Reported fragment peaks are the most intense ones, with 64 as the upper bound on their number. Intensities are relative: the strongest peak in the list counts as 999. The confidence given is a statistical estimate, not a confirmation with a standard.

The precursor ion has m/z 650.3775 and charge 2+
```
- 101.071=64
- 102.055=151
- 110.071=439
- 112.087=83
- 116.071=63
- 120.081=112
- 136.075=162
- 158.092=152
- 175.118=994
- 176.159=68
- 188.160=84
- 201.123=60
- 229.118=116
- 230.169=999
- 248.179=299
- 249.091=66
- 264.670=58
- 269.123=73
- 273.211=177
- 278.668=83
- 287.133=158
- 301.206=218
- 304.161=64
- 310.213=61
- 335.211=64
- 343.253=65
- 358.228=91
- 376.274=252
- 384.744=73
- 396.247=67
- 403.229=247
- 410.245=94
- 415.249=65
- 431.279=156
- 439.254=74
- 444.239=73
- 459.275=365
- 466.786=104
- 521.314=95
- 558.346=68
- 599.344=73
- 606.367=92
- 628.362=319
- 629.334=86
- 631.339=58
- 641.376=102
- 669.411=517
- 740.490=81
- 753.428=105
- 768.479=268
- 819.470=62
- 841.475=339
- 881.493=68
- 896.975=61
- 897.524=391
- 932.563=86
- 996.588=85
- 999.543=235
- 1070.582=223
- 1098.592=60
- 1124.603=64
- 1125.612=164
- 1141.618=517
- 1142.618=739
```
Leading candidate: [TMT6plex]-AGTPLVEVER 0.99
Elemental formula: C54[13C]4H99N14[15N]O18 | Mass error: +0.6 ppm | Share of listed intensity explained: 53% | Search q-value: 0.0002 | Measured neutral mass: 1298.740 Da | Residues the ladder does not order: P4-L5
Assigned peaks: 102.055 E immonium; 112.087 R-NH3 immonium; 158.092 y1-NH3; 175.118 y1; 230.169 intact tag; 273.211 a1; 287.133 y2-NH3; 301.206 b1; 304.161 y2; 310.213 int(PLV); 358.228 b2; 403.229 y3; 431.279 a3; 439.254 int(PLVE); 459.275 b3; 631.339 y5; 641.376 parent-H2O(2+); 669.411 b5; 740.490 a6; 768.479 b6; 841.475 y7; 897.524 b7; 996.588 b8; 999.543 y9

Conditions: Taxon: Gallus gallus. Protein cleavage by trypsin. MS/MS on Q Exactive Plus, fragmentation by HCD.